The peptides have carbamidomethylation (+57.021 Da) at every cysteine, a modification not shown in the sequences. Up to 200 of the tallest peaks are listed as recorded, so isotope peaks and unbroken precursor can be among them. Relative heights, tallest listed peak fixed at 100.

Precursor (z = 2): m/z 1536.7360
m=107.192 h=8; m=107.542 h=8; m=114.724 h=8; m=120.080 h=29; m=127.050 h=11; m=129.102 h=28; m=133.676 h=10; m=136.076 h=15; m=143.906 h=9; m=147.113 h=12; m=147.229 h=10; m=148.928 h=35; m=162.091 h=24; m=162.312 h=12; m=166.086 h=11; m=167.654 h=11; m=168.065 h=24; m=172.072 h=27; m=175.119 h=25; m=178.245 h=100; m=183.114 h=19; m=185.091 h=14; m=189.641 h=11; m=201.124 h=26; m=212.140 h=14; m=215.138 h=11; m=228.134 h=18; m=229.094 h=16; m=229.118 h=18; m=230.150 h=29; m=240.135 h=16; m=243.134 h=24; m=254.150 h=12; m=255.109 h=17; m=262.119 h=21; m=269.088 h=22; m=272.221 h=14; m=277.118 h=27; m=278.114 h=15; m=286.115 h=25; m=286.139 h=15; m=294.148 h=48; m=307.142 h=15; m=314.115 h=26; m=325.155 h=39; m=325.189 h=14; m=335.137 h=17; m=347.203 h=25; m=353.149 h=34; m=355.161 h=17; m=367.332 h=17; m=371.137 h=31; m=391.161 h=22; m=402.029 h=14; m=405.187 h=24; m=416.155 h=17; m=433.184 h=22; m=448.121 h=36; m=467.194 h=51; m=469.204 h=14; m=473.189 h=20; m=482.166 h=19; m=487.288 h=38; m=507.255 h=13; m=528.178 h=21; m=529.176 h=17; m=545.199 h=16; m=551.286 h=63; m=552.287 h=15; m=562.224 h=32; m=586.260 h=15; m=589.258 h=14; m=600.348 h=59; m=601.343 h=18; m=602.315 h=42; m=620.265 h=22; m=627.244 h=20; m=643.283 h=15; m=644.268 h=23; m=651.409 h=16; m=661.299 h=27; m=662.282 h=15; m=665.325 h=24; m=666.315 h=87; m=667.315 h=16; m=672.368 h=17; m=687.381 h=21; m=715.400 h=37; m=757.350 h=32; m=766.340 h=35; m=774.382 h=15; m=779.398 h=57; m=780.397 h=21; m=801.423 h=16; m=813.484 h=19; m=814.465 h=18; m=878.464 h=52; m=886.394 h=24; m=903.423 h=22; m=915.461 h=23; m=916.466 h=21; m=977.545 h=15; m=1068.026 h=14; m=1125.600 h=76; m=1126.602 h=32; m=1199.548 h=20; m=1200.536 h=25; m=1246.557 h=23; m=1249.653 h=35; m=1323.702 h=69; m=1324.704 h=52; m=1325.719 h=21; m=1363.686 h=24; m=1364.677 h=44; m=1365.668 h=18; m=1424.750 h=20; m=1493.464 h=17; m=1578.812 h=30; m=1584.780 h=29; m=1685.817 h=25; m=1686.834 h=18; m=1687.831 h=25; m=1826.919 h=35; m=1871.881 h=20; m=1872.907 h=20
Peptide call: GNNFEVLEDDITFTIDGNTVVLN(+0.98)GTVM(+15.99)K, probability 0.99
Molecular formula: C133H210N32O49S
Matched intensity: 39%
Cleavages seen: 18 of 27
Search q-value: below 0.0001
Precursor neutral mass: 3071.457 Da
Order not fixed by the main ion series: G1-N2, D9-I11, T12-F13, T14-I15, G17-T19, G24-V26
Assigned peaks:
  666.315 y6
  551.286 y5
  779.398 y7
  878.464 y8
  294.148 y2
  1364.677 y13
  602.315 y6-CH4SO
  487.288 y5-CH4SO
  715.400 y7-CH4SO
  1826.919 y17
  1249.653 y12
  562.224 b5
  757.350 b7-NH3
  1578.812 y15
  230.150 y2-CH4SO
  120.080 imm F
  129.102 y1-H2O
  277.118 y2-NH3
  661.299 b6
  172.072 b2
  286.115 b3
  886.394 b8-NH3
  405.187 a4
  1246.557 b11
  644.268 b6-NH3
  903.423 b8
  269.088 b3-NH3
  433.184 b4
  391.161 int NFE
  780.397 y7 isotope
  473.189 int LEDD
  814.465 y8-CH4SO
  416.155 b4-NH3
  667.315 y6 isotope
  545.199 b5-NH3
  286.139 int IDG
  552.287 y5 isotope
  977.545 y9
  774.382 b7
  643.283 b6-H2O
  147.113 y1

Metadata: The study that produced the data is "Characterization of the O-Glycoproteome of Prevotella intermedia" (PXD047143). The sample material stems from Prevotella intermedia ATCC 25611 = DSM 20706. Sample conditions: strain: ATCC 25611. Enzyme: trypsin. The measurements were made on Orbitrap Fusion Lumos.